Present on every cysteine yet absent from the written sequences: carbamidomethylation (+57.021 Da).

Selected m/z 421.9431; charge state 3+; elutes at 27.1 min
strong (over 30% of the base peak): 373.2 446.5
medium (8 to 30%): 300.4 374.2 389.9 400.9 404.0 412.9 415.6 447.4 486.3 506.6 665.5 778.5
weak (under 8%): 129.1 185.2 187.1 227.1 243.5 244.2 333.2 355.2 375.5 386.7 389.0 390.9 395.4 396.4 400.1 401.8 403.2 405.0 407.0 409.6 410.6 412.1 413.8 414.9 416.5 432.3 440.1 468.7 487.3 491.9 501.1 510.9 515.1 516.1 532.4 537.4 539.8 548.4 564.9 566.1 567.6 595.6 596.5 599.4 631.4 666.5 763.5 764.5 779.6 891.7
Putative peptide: KPQVLVLLPTR (confident, 99%)
Modifications: none
Precursor error: +0.0 ppm
Intensity explained: 50%
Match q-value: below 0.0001
Annotation:
373.2  y3
486.3  y4
599.4  y5
300.4  y5++
665.5  b6
333.2  b6++
778.5  b7
389.9  b7++
891.7  b8
446.5  b8++
355.2  y3-H2O
548.4  b5-H2O
374.2  y3 iso1
487.3  y4 iso1
666.5  b6 iso1
779.6  b7 iso1

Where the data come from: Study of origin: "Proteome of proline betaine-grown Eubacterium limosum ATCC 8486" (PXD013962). Organism of origin: Eubacterium limosum. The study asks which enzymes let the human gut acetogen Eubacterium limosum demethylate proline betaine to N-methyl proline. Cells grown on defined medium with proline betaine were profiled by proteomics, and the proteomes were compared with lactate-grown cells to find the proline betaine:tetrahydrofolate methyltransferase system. Sample conditions: strain: ATCC 8486; material: cells; medium: defined medium with 50 mM proline betaine; treatment: growth substrate proline betaine. The protease here was trypsin. MS/MS acquired on Orbitrap Fusion. Expect fragment mass errors of up to 0.5 m/z.